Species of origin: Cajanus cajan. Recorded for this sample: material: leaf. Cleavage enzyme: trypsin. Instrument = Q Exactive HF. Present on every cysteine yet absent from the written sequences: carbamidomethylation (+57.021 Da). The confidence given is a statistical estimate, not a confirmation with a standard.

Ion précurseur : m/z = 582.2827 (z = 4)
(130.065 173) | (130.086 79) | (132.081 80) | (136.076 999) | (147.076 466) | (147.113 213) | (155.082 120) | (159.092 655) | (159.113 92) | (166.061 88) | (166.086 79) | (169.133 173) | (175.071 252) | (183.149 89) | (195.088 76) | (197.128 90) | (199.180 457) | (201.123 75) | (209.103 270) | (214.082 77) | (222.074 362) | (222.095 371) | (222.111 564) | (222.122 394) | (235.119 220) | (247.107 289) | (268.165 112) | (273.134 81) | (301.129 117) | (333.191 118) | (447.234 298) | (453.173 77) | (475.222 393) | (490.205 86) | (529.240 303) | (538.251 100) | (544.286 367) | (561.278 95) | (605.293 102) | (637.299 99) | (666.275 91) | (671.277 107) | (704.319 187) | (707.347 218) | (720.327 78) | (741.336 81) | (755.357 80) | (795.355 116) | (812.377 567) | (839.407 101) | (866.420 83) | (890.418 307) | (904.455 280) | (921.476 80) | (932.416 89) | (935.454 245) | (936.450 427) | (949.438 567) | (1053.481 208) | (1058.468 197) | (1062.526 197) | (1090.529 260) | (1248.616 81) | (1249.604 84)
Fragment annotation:
ion	m/z
y1+	147.113
y2+	333.191
y3+	447.234
y4+	561.278
y6+	755.357
y7+	812.377
y8+	949.438
y8++	475.222
y9+	1062.526
y15+++	605.293
b2+	175.071
y1-NH3+	130.086
y7-NH3+	795.355
y8-NH3+	932.416
b3-H2O+	214.082
a2+	147.076
GPL internal	268.165
HADE internal	453.173
Imm-W	159.092
Rank 1: SSGPLAHADEIWIHGGHNNWK 99%
Mods: none
Formula: C104H148N32O30